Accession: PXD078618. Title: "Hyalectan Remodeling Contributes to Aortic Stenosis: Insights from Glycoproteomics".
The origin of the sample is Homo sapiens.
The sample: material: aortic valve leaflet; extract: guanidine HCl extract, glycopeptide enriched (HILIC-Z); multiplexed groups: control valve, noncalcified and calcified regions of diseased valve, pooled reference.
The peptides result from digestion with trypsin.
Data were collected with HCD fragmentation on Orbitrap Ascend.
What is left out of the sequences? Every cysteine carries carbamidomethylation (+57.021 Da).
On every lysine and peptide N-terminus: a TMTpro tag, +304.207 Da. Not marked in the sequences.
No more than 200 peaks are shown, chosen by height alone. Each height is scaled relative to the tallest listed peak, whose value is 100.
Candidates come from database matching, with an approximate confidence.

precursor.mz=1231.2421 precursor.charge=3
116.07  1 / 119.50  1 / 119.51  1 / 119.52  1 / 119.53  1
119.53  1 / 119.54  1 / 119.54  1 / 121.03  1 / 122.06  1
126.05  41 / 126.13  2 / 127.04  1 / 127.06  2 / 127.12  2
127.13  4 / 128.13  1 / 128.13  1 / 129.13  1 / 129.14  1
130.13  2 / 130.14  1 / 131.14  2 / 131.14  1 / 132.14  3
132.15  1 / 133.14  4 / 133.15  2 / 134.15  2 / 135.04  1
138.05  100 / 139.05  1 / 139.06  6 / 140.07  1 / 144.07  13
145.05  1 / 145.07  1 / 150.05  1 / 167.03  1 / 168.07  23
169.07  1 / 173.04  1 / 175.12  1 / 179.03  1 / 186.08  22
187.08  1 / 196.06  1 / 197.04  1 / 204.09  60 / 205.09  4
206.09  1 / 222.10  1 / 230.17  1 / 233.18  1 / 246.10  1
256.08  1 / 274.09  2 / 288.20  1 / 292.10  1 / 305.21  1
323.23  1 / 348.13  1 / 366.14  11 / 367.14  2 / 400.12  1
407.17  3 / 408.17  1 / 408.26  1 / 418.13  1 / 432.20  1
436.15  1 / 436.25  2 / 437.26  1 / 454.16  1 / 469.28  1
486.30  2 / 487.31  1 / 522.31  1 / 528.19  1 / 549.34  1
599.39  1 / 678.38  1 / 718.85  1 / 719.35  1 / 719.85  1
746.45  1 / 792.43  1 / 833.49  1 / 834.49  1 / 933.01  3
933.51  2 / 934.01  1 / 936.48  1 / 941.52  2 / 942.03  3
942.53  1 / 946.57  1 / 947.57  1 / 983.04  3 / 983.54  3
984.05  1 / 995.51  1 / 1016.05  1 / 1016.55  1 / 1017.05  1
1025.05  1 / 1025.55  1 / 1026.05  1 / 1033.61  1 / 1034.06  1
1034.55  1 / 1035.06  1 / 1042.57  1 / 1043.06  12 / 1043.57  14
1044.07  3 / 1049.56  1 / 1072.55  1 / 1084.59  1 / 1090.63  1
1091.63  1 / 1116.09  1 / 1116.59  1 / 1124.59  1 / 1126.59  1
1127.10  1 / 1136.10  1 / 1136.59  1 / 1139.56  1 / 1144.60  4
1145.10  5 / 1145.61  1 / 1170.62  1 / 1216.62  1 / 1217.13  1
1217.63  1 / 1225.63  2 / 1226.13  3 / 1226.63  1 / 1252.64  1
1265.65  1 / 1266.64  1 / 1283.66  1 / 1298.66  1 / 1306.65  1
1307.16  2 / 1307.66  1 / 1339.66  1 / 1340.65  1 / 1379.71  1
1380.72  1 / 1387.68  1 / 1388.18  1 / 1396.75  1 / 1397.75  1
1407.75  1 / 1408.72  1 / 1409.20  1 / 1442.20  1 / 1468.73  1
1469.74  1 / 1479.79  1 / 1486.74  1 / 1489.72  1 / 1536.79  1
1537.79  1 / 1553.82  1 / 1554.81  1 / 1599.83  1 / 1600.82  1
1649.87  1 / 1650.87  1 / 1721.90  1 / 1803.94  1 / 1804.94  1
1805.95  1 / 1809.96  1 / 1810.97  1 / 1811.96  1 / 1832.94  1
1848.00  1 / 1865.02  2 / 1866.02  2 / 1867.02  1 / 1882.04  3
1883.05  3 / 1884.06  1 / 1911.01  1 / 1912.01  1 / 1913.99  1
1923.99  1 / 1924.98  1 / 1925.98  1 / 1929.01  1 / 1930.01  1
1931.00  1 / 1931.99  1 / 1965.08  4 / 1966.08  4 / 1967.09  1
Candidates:
  MIENGSLSFLPTLR with an N-glycan of about 1810 Da, composition not settled (0.90)
Neutral mass: 3690.704 Da
Ions assigned: y1 175.12; y4 486.30; y5 599.39; y10 1090.63; b1 436.25; ox HexNAc fragment 138.05; ox HexNAc fragment 144.07; ox HexNAc-2H2O 168.07; ox HexNAc-H2O 186.08; ox HexNAc 204.09; ox HexHexNAc 366.14; Y0^2 941.52; Y1^2 1043.06; Y2^2 1144.60; Y3^2 1225.63; Y4^2 1306.65; Y0 1882.04; cleaved tag 305.21; reporter 126.13; reporter 127.12; reporter 127.13; reporter 128.13; reporter 128.13; reporter 129.13; reporter 129.14; reporter 130.13; reporter 130.14; reporter 131.14; reporter 131.14; reporter 132.14; reporter 132.15; reporter 133.14; reporter 133.15; reporter 134.15; ox HexNAc fragment 13C 139.06; ox HexNAc fragment 13C 145.07; ox HexNAc-2H2O 13C 169.07; ox HexNAc-H2O 13C 187.08; ox HexNAc 13C 205.09; ox HexNAc 13C2 206.09; ox HexHexNAc 13C 367.14; b1 13C 437.26; y4 13C 487.31; Y0^2 13C 942.03; Y0^2 13C2 942.53; Y1^2 13C 1043.57; Y1^2 13C2 1044.07; y10 13C 1091.63; Y2^2 13C 1145.10; Y2^2 13C2 1145.61; Y3^2 13C 1226.13; Y3^2 13C2 1226.63; Y4^2 13C 1307.16; Y4^2 13C2 1307.66; Y0 13C 1883.05; Y0 13C2 1884.06